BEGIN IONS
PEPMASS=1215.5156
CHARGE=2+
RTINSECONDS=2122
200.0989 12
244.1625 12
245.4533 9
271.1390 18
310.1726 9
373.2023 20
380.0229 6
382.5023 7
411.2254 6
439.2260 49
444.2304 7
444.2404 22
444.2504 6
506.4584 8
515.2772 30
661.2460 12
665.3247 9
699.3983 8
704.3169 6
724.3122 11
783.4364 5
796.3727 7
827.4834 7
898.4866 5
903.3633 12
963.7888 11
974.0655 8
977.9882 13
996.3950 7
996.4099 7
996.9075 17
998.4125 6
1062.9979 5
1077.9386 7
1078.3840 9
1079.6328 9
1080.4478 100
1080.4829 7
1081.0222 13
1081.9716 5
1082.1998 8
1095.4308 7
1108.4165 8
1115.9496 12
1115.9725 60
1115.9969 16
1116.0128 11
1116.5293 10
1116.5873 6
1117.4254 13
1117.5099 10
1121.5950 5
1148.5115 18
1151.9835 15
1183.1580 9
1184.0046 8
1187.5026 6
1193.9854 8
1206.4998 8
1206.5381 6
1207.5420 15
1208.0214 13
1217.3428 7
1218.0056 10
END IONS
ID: [Carbamidomethyl]-AAAPAPEEEM[Oxidation]DEC[Carbamidomethyl]EQALAAEPK
Probability correct: 0.40
Observed mass: 2429.017 Da
Assigned peaks:
b2: 200.0989
y2: 244.1625
b3: 271.1390
y3: 373.2023
b5: 439.2260
y4: 444.2404
y5: 515.2772
b7: 665.3247
y7: 699.3983
y17++: 996.4099
y19++: 1080.4478
y20++: 1115.9725
y10: 1116.5293
parent-H2O++: 1206.4998

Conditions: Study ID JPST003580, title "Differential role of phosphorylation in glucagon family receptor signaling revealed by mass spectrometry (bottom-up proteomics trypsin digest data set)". organism=Homo sapiens. Sample details: strain: FreeStyle 293-F; material: cells; treatment: GIP (1-42); dose: 1 µM; time: 10 min. Peptides were produced with trypsin as the protease.